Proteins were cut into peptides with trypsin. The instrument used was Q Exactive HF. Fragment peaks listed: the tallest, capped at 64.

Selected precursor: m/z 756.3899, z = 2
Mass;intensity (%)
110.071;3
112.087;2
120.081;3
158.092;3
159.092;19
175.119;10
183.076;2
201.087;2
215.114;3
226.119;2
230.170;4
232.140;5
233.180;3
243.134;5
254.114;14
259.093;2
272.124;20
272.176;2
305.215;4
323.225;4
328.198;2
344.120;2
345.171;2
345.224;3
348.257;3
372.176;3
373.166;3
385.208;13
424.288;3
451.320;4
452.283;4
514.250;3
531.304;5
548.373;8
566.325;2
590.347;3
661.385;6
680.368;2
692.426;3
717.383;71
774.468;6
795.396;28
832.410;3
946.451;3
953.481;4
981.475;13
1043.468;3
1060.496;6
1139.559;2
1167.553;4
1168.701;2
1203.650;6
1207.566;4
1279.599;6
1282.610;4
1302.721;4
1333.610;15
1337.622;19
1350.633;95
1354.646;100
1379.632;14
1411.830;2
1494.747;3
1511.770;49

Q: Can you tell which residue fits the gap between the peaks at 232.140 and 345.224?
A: The gap amounts to 113.084; the matching residue is leucine or isoleucine (L/I) at residue mass 113.084.

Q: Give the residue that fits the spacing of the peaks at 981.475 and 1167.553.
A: Difference 186.078, in line with tryptophan (W) (residue mass 186.079).

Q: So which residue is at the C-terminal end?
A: Arginine, symbol R.

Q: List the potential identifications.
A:
1. [+304.2071]-FNNDWWIGR (0.99)

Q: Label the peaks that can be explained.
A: R-17 immonium 112.087, F immonium 120.081, y(1)-17 158.092, W immonium 159.092, y(1) 175.119, y(2)-17 215.114, y(2) 232.140, cleaved tag 305.215, y(3)-17 328.198, NND internal 344.120, y(3) 345.224, a(1) 424.288, b(1) 452.283, y(4) 531.304, b(2) 566.325, b(3) 680.368, y(5) 717.383, b(4) 795.396, y(6) 832.410, y(7) 946.451, a(5) 953.481, b(5) 981.475, y(8)-17 1043.468, y(8) 1060.496, a(6) 1139.559, b(6) 1167.553, precursor 1511.770

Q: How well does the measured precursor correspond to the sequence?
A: The calculated m/z is 756.3894, so the error is +0.7 ppm.

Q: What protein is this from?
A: Voltage-dependent L-type calcium channel subunit beta-2 (Cacnb2, Q8VGC3), residues 150 to 158.